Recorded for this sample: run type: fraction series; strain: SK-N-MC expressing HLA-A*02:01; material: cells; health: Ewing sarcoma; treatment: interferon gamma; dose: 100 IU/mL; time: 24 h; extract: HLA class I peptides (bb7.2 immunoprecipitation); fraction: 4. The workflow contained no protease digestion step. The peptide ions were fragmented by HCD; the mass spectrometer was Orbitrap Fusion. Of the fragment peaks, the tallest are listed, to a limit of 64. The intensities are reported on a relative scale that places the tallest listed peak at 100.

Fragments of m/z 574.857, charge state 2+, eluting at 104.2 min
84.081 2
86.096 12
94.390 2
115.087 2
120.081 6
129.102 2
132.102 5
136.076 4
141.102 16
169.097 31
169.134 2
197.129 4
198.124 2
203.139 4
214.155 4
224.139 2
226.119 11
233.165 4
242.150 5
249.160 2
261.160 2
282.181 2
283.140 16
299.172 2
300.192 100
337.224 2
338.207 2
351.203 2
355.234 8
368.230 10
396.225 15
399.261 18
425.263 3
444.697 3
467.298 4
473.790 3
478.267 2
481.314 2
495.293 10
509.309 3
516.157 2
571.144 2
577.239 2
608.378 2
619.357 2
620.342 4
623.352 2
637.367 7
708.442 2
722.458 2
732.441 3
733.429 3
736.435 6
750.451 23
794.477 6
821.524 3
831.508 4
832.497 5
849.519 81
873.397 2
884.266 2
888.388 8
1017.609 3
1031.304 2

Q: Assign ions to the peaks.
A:
y1 132.102
y2 203.139
y3 300.192
y4 399.261
y8 794.477
b2 242.150
b3 355.234
b6 637.367
b7 750.451
b8 849.519
b10 1017.609
y3-H2O 282.181
b2-H2O 224.139
b3-H2O 337.224
b3-NH3 338.207
b6-H2O 619.357
b6-NH3 620.342
b7-H2O 732.441
b7-NH3 733.429
b8-H2O 831.508
b8-NH3 832.497
a2 214.155
a7 722.458
a8 821.524
PA-CO internal 141.102
PA internal 169.097
VP-CO internal 169.134
VP internal 197.129
PQ-CO internal 198.124
PQ internal 226.119
PQG internal 283.140
QGI internal 299.172
LPQG internal 396.225
PQGIV internal 495.293
imm L/I 86.096

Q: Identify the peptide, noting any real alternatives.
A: QLLPQGIVPAL
How sure: secure, 99%

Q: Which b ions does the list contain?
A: b2, b3, b6, b7, b8 and b10.

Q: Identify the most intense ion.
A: m/z 300.192: y3, the last 3 residues (PAL), charge 1+.

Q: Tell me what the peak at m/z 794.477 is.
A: Ion y8 is the peak at m/z 794.477: the last 8 residues (PQGIVPAL), charge 1+.